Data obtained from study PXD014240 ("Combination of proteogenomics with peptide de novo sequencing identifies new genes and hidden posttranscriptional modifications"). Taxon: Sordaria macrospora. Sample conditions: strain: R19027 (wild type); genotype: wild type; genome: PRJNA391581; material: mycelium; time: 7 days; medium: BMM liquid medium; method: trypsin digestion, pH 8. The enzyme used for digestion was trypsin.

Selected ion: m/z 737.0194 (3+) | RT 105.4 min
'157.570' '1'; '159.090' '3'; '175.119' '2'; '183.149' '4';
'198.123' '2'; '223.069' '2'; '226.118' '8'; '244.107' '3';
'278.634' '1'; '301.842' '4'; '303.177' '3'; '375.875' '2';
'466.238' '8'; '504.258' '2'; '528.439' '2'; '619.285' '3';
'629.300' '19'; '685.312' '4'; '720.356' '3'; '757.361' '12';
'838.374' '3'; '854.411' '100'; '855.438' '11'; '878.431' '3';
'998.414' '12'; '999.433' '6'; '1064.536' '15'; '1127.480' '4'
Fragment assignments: 175.119 -> y1, 303.177 -> y3, 466.238 -> y4, 629.300 -> y5, 757.361 -> y6, 854.411 -> y7, 1064.536 -> y9, 244.107 -> b2, 504.258 -> b4, 619.285 -> b5, 998.414 -> b8, 1127.480 -> b9-H2O, 198.123 -> int. PQ-CO, 226.118 -> int. PQ, 159.090 -> W immonium
Candidates, best first:
1. WGIFDTYDFPLPQYYAGR 99%
PTMs: none
Error: +2.1 ppm
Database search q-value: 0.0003
Observed mass: 2208.036 Da
Order not shown by the fragments: W1-G2, I3-F4, T6-D8, P10-L11, A16-G17